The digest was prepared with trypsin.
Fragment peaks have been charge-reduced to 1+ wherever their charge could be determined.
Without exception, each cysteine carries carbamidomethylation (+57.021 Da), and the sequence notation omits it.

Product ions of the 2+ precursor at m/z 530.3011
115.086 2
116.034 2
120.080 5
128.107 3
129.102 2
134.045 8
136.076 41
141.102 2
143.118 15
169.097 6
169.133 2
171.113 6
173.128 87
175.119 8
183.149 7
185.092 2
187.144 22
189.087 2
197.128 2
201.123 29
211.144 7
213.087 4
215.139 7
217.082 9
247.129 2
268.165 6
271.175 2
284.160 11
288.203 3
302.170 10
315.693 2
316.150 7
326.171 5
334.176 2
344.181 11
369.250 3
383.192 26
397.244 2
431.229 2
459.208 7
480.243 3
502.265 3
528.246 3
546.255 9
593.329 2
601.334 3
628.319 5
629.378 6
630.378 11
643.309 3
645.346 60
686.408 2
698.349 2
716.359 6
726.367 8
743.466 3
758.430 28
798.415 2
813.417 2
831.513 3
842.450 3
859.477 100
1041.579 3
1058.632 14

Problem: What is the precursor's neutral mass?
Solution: Subtract 1.00728 from the m/z and multiply the result by 2: 1058.588 Da.

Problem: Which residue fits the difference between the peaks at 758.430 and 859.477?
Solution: gap=101.047; residue=threonine (T); residue mass=101.048

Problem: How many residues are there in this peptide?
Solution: 9 amino acid residues.

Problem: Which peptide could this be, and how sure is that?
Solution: SITINGWLR
Posterior probability: 0.99

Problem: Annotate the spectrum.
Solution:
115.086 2 n/a
116.034 2 n/a
120.080 5 n/a
128.107 3 n/a
129.102 2 n/a
134.045 8 n/a
136.076 41 n/a
141.102 2 n/a
143.118 15 n/a
169.097 6 n/a
169.133 2 n/a
171.113 6 n/a
173.128 87 a2+
175.119 8 y1+
183.149 7 n/a
185.092 2 n/a
187.144 22 IT-CO internal
189.087 2 n/a
197.128 2 IT-H2O internal
201.123 29 b2+
211.144 7 n/a
213.087 4 n/a
215.139 7 IT internal
217.082 9 n/a
247.129 2 n/a
268.165 6 n/a
271.175 2 y2-NH3+
284.160 11 b3-H2O+
288.203 3 y2+
302.170 10 b3+
315.693 2 n/a
316.150 7 n/a
326.171 5 n/a
334.176 2 n/a
344.181 11 n/a
369.250 3 n/a
383.192 26 n/a
397.244 2 b4-H2O+
431.229 2 n/a
459.208 7 n/a
480.243 3 n/a
502.265 3 n/a
528.246 3 n/a
546.255 9 n/a
593.329 2 n/a
601.334 3 n/a
628.319 5 y5-NH3+
629.378 6 n/a
630.378 11 n/a
643.309 3 n/a
645.346 60 y5+
686.408 2 n/a
698.349 2 n/a
716.359 6 n/a
726.367 8 n/a
743.466 3 n/a
758.430 28 y6+
798.415 2 n/a
813.417 2 n/a
831.513 3 n/a
842.450 3 y7-NH3+
859.477 100 y7+
1041.579 3 n/a
1058.632 14 n/a

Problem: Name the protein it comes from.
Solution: Photosystem I P700 chlorophyll a apoprotein A1 (psaA, Q3C1H8, Nicotiana sylvestris), residues 638 to 646.

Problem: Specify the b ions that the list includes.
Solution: b2 and b3.

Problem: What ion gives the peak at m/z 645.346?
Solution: That's y5+ at m/z 645.346, in other words the last 5 residues (NGWLR), charge 1+.

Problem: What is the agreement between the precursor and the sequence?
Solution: The computed m/z is 530.3009; the error is therefore +0.3 ppm.